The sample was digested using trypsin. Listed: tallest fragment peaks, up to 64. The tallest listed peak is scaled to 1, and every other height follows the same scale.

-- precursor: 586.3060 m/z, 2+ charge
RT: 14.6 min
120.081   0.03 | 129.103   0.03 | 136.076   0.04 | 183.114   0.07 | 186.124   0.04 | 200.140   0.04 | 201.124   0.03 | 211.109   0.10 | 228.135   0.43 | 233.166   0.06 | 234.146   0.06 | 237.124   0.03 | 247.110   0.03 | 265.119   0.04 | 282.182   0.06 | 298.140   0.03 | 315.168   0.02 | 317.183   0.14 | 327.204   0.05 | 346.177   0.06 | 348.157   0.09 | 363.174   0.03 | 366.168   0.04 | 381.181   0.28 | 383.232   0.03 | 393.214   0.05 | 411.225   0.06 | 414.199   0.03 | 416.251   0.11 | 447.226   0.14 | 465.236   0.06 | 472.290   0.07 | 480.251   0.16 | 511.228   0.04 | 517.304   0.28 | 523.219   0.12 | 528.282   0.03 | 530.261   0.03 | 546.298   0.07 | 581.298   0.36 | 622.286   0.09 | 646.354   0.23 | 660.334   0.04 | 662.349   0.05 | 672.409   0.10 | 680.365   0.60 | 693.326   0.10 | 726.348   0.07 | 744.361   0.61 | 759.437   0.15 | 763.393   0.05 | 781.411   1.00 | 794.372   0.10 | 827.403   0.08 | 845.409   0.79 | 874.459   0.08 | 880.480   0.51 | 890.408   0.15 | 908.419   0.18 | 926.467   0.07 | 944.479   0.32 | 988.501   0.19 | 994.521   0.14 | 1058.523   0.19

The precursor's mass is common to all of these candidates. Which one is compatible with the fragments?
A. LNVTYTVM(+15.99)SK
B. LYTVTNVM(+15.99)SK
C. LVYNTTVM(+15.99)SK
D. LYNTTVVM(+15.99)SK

A

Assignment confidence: 0.99
Explained peaks: y7-CH4SO 781.411 | y7 845.409 | y6 744.361 | y6-CH4SO 680.365 | y8-CH4SO 880.480 | b2 228.135 | y5 581.298 | y8 944.479 | y5-CH4SO 517.304 | y3 381.181 | y9 1058.523 | y4 480.251 | y9-CH4SO 994.521 | y3-CH4SO 317.183 | y4-CH4SO 416.251 | b2-NH3 211.109 | internal-TVM(+15.99) 348.157 | y7-H2O 827.403 | internal-VT-H2O 183.114 | y6-H2O 726.348 | y8-H2O 926.467 | b4-NH3 411.225 | y2 234.146 | internal-VTYT 465.236 | b3 327.204 | internal-TY 265.119 | internal-YTVM(+15.99) 511.228 | internal-TYT 366.168 | a2 200.140 | Y immonium 136.076 | internal-VT 201.124 | y3-H2O 363.174 | internal-TY-CO 237.124 | y1-H2O 129.103 | internal-VM(+15.99) 247.110 | internal-NVT 315.168